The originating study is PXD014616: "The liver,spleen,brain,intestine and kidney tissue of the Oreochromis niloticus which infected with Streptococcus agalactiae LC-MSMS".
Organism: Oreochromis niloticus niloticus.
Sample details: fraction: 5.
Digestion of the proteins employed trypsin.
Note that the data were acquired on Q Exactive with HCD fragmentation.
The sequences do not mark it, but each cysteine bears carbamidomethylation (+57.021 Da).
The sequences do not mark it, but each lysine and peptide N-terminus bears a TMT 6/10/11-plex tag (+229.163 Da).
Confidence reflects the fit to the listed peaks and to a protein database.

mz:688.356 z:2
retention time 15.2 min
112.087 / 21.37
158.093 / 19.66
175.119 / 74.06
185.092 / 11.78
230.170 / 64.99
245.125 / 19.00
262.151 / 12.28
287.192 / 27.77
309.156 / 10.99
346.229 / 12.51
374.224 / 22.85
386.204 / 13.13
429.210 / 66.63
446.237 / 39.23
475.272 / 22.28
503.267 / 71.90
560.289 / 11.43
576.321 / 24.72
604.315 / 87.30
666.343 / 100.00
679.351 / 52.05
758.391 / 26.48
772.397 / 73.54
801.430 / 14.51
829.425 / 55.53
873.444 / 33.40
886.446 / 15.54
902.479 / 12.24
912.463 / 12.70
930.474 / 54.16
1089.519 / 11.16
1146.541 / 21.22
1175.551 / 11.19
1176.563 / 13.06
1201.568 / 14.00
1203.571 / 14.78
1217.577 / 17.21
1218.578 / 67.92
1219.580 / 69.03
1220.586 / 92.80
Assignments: 175.119 y1 +R, 262.151 y2 +S, 446.237 y4 +PS, 772.397 y8, 873.444 y9 +T, 1089.519 y11 +SE, 287.192 b1 +G, 374.224 b2 +S, 503.267 b3 +E, 604.315 b4 +T, 758.391 b6 +PG, 829.425 b7 +A, 930.474 b8 +T, 158.093 y1-17, 245.125 y2-17, 429.210 y4-17, 912.463 b8-18, 346.229 a2, 475.272 a3, 576.321 a4, 801.430 a7, 902.479 a8, 679.351 prec-18^2, 185.092 PS internal, 112.087 R-17 immonium, 230.170 intact tag
Call: GSETPGATPSSR
Estimated probability: 99%
Mods: only the fixed ones | Chemical formula: C53[13C]4H95N16[15N]O22 | Share of listed intensity explained: 67% | Backbone bonds with an ion: 9 of 11 | Taxon: Oreochromis niloticus | Stretches of unproven order: P5-G6, P9-S10